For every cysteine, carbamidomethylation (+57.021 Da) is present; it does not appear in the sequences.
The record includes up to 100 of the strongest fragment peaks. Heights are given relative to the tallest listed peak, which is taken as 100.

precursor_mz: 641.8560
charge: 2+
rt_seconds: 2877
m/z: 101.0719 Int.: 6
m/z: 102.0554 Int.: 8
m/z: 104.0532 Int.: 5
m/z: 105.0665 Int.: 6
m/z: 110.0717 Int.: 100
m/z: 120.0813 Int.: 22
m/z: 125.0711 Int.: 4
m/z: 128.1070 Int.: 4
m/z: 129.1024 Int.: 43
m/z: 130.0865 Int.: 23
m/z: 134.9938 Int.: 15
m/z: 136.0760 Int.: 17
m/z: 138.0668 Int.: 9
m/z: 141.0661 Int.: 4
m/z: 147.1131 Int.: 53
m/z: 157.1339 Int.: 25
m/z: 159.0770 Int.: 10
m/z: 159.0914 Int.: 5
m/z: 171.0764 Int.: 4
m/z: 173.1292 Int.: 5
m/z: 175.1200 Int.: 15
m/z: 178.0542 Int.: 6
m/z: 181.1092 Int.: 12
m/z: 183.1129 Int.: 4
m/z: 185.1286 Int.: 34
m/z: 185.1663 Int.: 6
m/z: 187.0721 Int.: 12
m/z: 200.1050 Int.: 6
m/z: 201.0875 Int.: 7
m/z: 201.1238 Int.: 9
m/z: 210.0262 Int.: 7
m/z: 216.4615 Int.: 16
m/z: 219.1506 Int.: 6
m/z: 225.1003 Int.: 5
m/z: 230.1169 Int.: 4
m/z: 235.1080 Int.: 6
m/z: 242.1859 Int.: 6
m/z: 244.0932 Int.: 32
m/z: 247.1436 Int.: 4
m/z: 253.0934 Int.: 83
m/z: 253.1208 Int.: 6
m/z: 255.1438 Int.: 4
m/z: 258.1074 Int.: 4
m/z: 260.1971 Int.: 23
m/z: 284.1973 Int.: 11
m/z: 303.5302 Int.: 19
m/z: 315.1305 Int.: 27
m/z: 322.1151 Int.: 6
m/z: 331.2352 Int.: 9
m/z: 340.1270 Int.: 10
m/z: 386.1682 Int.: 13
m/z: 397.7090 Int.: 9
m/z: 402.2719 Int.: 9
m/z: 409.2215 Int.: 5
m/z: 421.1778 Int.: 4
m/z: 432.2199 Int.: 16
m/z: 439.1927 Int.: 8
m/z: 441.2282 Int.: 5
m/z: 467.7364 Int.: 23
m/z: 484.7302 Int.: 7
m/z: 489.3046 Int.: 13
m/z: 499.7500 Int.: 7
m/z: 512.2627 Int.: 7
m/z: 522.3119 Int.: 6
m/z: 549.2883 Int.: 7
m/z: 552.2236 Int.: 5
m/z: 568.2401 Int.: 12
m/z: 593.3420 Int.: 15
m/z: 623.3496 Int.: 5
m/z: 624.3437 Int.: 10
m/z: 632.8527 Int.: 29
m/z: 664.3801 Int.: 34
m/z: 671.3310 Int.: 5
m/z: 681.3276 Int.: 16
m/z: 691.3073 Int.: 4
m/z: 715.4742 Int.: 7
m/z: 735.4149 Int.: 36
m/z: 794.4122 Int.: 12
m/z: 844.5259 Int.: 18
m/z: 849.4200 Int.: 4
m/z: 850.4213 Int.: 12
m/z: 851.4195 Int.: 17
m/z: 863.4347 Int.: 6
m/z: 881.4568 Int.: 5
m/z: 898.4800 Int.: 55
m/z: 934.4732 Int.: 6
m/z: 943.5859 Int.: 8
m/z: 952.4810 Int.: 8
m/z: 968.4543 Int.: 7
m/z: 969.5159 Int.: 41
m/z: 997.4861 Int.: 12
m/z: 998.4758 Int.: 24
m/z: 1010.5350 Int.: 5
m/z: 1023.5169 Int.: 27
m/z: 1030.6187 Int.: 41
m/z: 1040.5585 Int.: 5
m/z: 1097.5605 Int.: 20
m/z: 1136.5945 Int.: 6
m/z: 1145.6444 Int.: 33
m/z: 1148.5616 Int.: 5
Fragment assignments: 147.1131 (y1) | 260.1971 (y2) | 331.2352 (y3) | 402.2719 (y4) | 489.3046 (y5) | 715.4742 (y7) | 844.5259 (y8) | 943.5859 (y9) | 1030.6187 (y10) | 1145.6444 (y11) | 253.0934 (b2) | 340.1270 (b3) | 439.1927 (b4) | 568.2401 (b5) | 681.3276 (b6) | 794.4122 (b7) | 397.7090 (b7 2+) | 441.2282 (b8 2+) | 952.4810 (b9) | 1023.5169 (b10) | 512.2627 (b10 2+) | 1136.5945 (b11) | 129.1024 (y1-H2O) | 130.0865 (y1-NH3) | 242.1859 (y2-H2O) | 322.1151 (b3-H2O) | 421.1778 (b4-H2O) | 863.4347 (b8-H2O) | 432.2199 (b8-H2O 2+) | 934.4732 (b9-H2O) | 467.7364 (b9-H2O 2+) | 225.1003 (a2) | 632.8527 (precursor-H2O 2+) | 141.0661 (int SA-H2O) | 157.1339 (int AI-CO) | 159.0770 (int SA) | 173.1292 (int LS-CO) | 183.1129 (int LS-H2O) | 185.1286 (int AI) | 201.1238 (int LS) | 102.0554 (immonium E) | 110.0717 (immonium H)
Peptide candidates:
#1 HDSVELLSAAIK - 0.99
PTMs: none
Chemical formula: C56H95N15O19
Monoisotopic mass: 1281.6929 Da
Error: +3.6 ppm
Explained intensity: 54%
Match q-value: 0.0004
Source protein: DEAD/DEAH box helicase (KB449_08100, A0ABT6TF54)
Residues the ladder does not order: none

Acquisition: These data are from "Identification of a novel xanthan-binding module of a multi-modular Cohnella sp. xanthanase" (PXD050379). Taxon: Cohnella sp. Sample details: strain: 56 VKM B-36720; genome: JAZDQE000000000; material: culture supernatant (secretome); extract: in-gel tryptic digest. Digestion of the proteins employed trypsin. The instrument was Q Exactive HF, and the fragmentation method was HCD.